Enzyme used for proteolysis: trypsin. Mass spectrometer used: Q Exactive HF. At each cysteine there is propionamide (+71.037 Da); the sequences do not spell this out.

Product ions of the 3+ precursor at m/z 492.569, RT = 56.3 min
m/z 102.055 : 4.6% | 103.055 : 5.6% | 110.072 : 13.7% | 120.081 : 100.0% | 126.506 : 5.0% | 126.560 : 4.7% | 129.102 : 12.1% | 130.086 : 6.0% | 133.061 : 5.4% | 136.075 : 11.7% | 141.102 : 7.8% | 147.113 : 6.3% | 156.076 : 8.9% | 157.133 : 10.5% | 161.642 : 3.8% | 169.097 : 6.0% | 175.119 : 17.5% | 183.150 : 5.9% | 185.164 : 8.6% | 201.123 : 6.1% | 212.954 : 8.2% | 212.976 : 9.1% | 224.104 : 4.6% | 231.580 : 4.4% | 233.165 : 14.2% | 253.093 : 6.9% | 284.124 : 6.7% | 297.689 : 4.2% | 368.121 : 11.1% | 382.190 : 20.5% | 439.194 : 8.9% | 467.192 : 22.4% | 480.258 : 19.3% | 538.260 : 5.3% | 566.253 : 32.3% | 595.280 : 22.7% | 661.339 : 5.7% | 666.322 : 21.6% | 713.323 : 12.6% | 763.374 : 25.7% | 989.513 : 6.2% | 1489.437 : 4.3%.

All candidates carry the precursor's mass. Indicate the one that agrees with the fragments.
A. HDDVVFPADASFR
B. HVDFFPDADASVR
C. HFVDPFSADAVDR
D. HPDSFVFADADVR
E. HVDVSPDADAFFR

Option A. Compare the matched b and y ions: 11 for A, 1 for B, 1 for C, 1 for D and 2 for E.

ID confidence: high, 99%
Assigned peaks: 110.07 Imm-H; 120.08 Imm-F; 141.10 int PA-CO; 169.10 int PA; 175.12 y1; 253.09 b2; 284.12 int PAD; 368.12 b3; 382.19 y7++; 439.19 a4; 467.19 b4; 480.26 y4; 538.26 a5; 566.25 b5; 595.28 y5; 666.32 y6; 713.32 b6; 763.37 y7